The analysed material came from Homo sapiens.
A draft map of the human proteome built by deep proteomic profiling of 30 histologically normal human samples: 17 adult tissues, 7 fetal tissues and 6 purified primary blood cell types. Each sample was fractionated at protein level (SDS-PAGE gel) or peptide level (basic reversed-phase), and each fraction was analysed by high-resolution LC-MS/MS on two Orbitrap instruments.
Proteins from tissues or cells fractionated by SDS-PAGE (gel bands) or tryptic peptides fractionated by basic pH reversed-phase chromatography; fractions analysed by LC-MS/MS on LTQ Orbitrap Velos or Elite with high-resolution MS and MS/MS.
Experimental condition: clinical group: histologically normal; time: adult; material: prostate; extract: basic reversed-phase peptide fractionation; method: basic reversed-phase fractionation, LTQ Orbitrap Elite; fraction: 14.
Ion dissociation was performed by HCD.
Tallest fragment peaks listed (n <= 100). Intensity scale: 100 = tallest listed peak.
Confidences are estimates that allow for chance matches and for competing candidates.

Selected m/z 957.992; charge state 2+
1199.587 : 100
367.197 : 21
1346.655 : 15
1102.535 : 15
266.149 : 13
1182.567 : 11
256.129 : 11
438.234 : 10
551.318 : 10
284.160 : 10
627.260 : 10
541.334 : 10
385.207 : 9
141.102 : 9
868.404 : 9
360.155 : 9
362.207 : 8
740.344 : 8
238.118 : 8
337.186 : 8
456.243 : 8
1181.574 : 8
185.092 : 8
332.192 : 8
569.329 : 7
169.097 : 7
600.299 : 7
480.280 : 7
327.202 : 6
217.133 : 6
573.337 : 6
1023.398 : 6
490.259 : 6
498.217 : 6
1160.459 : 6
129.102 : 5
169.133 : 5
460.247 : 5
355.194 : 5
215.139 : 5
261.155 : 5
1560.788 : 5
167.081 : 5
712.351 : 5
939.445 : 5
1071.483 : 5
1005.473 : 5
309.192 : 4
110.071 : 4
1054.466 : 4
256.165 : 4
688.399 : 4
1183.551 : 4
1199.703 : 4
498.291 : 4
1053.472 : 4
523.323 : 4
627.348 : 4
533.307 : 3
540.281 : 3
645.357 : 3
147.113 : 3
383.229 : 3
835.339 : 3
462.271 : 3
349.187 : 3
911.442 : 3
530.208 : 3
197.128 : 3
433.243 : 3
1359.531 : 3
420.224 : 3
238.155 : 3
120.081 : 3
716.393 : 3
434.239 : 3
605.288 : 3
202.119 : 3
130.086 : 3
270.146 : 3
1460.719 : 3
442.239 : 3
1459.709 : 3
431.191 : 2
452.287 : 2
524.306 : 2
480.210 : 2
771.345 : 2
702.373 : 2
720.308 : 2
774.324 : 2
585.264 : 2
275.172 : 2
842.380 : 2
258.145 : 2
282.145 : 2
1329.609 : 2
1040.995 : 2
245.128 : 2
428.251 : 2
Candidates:
#1 APSVTLFPPSSEELQANK [0.99]
PTMs: none | Chemical formula: C85H135N21O29 | Explained intensity: 67% | Cleavages seen: 14 of 17 | Precursor neutral mass: 1913.969 Da | Residues whose order the peaks leave open: A1-P2, S10-E12
Explained peaks: 120.081 is immonium F | 129.102 is y(1)-H2O | 130.086 is y(1)-NH3 | 141.102 is a(2) | 147.113 is y(1) | 167.081 is internal-PS-H2O | 169.097 is b(2) | 185.092 is internal-PS | 197.128 is internal-TL-H2O | 215.139 is internal-TL | 217.133 is internal-FP-CO | 238.118 is b(3)-H2O | 245.128 is internal-FP | 256.129 is b(3) | 261.155 is y(2) | 266.149 is internal-PSV-H2O | 282.145 is internal-PPS | 284.160 is internal-PSV | 327.202 is a(4) | 332.192 is y(3) | 337.186 is b(4)-H2O | 355.194 is b(4) | 362.207 is internal-TLF | 385.207 is internal-PSVT | 428.251 is a(5) | 438.234 is b(5)-H2O | 442.239 is y(4)-H2O | 456.243 is b(5) | 460.247 is y(4) | 498.217 is internal-PPSSE | 498.291 is internal-PSVTL | 530.208 is internal-PSSEE | 541.334 is a(6) | 551.318 is b(6)-H2O | 569.329 is b(6) | 573.337 is y(5) | 600.299 is y(11)^2 | 627.260 is internal-PPSSEE | 645.357 is internal-PSVTLF | 688.399 is a(7) | 702.373 is y(6) | 716.393 is b(7) | 1005.473 is y(9) | 1102.535 is y(10) | 1181.574 is y(11)-H2O | 1182.567 is y(11)-NH3 | 1199.587 is y(11) | 1346.655 is y(12) | 1560.788 is y(14)